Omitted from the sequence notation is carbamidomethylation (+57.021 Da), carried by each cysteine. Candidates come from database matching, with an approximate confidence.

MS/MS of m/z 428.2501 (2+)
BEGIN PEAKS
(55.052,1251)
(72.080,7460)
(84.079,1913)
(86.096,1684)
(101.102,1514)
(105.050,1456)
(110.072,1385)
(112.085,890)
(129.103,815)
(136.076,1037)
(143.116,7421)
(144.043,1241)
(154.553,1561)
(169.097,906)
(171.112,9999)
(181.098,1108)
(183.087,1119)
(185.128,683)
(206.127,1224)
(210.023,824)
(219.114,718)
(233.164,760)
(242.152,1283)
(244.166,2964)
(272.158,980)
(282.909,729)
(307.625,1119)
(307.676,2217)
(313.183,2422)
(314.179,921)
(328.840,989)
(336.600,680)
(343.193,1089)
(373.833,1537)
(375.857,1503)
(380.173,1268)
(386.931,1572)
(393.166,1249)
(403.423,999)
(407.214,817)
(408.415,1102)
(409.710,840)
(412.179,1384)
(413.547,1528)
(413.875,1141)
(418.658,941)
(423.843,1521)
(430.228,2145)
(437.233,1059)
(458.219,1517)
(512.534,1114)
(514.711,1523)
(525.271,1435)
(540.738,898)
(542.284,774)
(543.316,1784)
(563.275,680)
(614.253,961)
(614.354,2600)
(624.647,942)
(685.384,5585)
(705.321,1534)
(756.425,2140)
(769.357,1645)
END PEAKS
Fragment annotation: y2 (244.166), y4 (430.228), y5 (543.316), y5++ (272.158), y6 (614.354), y6++ (307.676), y7 (685.384), y7++ (343.193), y8 (756.425), b2 (171.112), b3 (242.152), b4 (313.183), y1-H2O (129.103), a2 (143.116), int(AL) (185.128), V immonium (72.080), K-NH3 immonium (84.079), L/I immonium (86.096)
Peptide matches:
- VAAALGEPK, 99%
Modifications: none; Molecular formula: C38H66N10O12; Monoisotopic mass: 854.4862 Da; Error: -0.6 ppm; From protein: DtxR family transcriptional regulator (troR, I3R2Q1); Organism: Haloferax mediterranei; Stretches of unproven order: G6-E7, P8-K9

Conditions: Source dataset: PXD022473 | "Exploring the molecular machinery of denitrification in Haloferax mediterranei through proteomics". Sampled organism(s): Haloferax mediterranei ATCC 33500. The sample: strain: R-4 (ATCC 33500); material: membrane fraction (detergent micelles); genotype: wild type; treatment: anaerobic with 50 mM nitrate (denitrifying); time: 6 days anaerobic incubation; medium: 20% salt water with 0.5% yeast extract; extract: Triton X-100 solubilised membrane proteins; method: reversed-phase peptide LC, positive ESI QTOF, Auto MS/MS. The protein sample was treated with trypsin for digestion. Fragmentation | CID.